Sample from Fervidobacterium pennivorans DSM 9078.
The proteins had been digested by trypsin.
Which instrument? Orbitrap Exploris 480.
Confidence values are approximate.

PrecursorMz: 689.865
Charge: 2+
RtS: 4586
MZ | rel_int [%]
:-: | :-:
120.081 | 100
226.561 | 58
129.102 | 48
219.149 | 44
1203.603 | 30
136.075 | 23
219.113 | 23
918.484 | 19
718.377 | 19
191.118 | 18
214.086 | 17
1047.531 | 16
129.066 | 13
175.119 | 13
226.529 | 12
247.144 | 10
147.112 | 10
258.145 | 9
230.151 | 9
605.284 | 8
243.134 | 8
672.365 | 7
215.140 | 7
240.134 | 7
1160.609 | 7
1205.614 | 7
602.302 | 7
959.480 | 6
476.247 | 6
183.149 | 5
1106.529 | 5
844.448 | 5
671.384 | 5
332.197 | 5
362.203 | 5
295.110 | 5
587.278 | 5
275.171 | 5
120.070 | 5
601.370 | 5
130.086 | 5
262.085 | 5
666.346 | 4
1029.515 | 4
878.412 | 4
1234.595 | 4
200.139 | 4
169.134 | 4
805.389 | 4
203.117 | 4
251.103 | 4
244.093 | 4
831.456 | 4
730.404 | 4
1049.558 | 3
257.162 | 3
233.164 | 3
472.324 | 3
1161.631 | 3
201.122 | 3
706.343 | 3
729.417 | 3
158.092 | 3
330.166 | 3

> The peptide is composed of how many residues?
The peptide is 13 residues long.

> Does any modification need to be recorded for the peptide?
No, nothing to report.

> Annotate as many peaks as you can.
ion	m/z
y1	147.112
y4	362.203
y5	476.247
y6	605.284
y7	718.377
y8	831.456
y9	918.484
y10	1047.531
y11	1160.609
b2	219.113
b3	332.197
y1-H2O	129.102
y1-NH3	130.086
y2-H2O	230.151
y6-H2O	587.278
y10-H2O	1029.515
a2	191.118
internal IES	330.166
imm(F)	120.081

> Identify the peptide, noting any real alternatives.
AFIESILENGGTK (prob. 99%)

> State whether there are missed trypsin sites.
Count: 0.

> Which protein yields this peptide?
Glycosyltransferase (Ferpe_0103, H9U9S2), residues 178 to 190.